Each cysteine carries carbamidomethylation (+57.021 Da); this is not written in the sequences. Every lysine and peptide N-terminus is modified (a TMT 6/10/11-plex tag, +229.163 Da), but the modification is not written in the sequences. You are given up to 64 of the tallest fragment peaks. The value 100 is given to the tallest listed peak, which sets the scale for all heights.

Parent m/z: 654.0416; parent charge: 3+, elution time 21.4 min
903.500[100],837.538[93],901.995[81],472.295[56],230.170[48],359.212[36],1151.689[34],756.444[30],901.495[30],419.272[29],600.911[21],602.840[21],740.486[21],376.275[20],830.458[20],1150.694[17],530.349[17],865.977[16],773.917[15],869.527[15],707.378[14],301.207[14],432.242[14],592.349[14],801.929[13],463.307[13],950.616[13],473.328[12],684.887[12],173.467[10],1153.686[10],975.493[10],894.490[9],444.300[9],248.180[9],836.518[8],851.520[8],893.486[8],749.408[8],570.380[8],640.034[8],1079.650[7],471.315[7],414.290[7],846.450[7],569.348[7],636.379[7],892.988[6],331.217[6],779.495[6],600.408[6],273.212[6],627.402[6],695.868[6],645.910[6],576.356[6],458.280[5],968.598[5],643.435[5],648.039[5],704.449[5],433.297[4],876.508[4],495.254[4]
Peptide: ALGVGELVERDESK, probability 99%
PTMs: only the fixed ones
Chemical formula: C79[13C]8H148N20[15N]2O28
Precursor error: -0.7 ppm
Intensity explained: 31%
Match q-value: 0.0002
Protein: N-acetyltransferase domain-containing protein (CTHT_0063490, G0SEE8)
Protein positions: 228-241
Species: Chaetomium thermophilum
Precursor neutral mass: 1959.103 Da
Fragment assignments:
376.275 → y1
463.307 → y2
592.349 → y3
707.378 → y4
432.242 → y5^2+
602.840 → y8^2+
695.868 → y10^2+
773.917 → y12^2+
830.458 → y13^2+
301.207 → b1
414.290 → b2
471.315 → b3
570.380 → b4
627.402 → b5
756.444 → b6
869.527 → b7
968.598 → b8
684.887 → b11^2+
749.408 → b12^2+
846.450 → y5-17
975.493 → y6-17
851.520 → b7-18
273.212 → a1
648.039 → parent-18^3+
230.170 → whole tag

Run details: The sample is from Thermochaetoides thermophila. Conditions of this sample: strain: CGMCC 3.17990; material: mycelium; medium: CCM medium; time: 3 days growth; temperature: 30, 50 and 55 °C mixed in one TMT set; fraction: 10. Proteolysis was carried out with trypsin. Instrument: Q Exactive Plus (fragmentation by HCD).